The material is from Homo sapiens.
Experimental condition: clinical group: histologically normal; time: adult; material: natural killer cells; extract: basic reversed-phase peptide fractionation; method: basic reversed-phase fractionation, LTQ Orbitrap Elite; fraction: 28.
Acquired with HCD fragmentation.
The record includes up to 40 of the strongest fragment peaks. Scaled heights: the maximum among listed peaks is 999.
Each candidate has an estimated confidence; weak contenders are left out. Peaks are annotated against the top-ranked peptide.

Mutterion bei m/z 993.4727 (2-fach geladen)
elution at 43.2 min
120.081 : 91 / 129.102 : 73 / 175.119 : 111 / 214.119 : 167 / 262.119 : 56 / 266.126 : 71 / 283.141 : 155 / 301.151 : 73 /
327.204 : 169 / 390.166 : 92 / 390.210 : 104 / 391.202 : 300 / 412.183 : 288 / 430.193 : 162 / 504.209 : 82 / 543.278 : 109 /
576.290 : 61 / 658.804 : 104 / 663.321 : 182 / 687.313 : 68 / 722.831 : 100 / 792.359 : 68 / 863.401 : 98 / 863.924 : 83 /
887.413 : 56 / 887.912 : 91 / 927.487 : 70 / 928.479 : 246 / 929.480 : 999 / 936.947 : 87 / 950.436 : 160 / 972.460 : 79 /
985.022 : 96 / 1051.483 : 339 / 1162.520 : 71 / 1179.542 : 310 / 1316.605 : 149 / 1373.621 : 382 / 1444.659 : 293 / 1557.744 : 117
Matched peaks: 175.119 (y1), 390.210 (y4), 576.290 (y5), 663.321 (y6), 792.359 (y7), 863.401 (y8), 950.436 (y9), 1051.483 (y10), 1179.542 (y11), 1316.605 (y12), 658.804 (y12(2+)), 1373.621 (y13), 687.313 (y13(2+)), 1444.659 (y14), 722.831 (y14(2+)), 1557.744 (y15), 887.413 (y17(2+)), 936.947 (y18(2+)), 1162.520 (y11-NH3), 266.126 (int HQ), 887.912 (y17(2+) iso1)
Best hit: (+42.01)-AVSELAGHQTSAESWGTGR 99%
Modified residues: acetylation on the N-terminus | Formula: C83H128N26O31 | Bond coverage: 15 of 18